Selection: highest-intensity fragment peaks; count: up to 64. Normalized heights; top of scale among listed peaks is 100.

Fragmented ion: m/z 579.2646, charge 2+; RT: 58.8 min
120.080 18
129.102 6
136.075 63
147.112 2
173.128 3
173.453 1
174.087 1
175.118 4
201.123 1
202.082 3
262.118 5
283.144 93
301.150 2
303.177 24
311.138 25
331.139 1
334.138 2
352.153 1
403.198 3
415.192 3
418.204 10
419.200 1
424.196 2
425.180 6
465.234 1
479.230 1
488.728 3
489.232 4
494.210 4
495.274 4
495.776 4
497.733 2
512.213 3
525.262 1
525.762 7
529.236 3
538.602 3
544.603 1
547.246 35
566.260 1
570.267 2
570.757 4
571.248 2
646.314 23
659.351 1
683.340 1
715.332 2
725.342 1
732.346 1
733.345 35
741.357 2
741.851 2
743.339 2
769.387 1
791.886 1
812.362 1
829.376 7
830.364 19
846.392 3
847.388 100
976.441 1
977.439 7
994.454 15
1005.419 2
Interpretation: YFNSVEDGAR (very strong)
Molecular formula: C50H72N14O18
Theoretical neutral mass: 1156.5149 Da
Share of listed intensity explained: 87%
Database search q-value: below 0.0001
Precursor neutral mass: 1156.515 Da
Identified fragments:
120.080 18 immonium F
129.102 6 ?
136.075 63 immonium Y
147.112 2 ?
173.128 3 ?
173.453 1 ?
174.087 1 internal NS-CO
175.118 4 y1
201.123 1 ?
202.082 3 internal NS
262.118 5 internal FN
283.144 93 a2
301.150 2 internal NSV
303.177 24 y3
311.138 25 b2
331.139 1 ?
334.138 2 ?
352.153 1 ?
403.198 3 ?
415.192 3 y8-H2O(2+)
418.204 10 y4
419.200 1 ?
424.196 2 y8(2+)
425.180 6 b3
465.234 1 ?
479.230 1 ?
488.728 3 y9-H2O(2+)
489.232 4 ?
494.210 4 ?
495.274 4 ?
495.776 4 ?
497.733 2 y9(2+)
512.213 3 b4
525.262 1 ?
525.762 7 ?
529.236 3 y5-H2O
538.602 3 ?
544.603 1 ?
547.246 35 y5
566.260 1 ?
570.267 2 ?
570.757 4 ?
571.248 2 ?
646.314 23 y6
659.351 1 ?
683.340 1 ?
715.332 2 y7-H2O
725.342 1 ?
732.346 1 ?
733.345 35 y7
741.357 2 ?
741.851 2 ?
743.339 2 ?
769.387 1 ?
791.886 1 ?
812.362 1 ?
829.376 7 y8-H2O
830.364 19 y8-NH3
846.392 3 ?
847.388 100 y8
976.441 1 y9-H2O
977.439 7 y9-NH3
994.454 15 y9
1005.419 2 ?

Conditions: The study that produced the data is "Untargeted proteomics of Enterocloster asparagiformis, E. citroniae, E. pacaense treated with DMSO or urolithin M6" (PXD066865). Sample conditions: material: cell lysate; treatment: vehicle (DMSO); time: 4 h. Digestion of the proteins employed trypsin. Instrument = Orbitrap Fusion.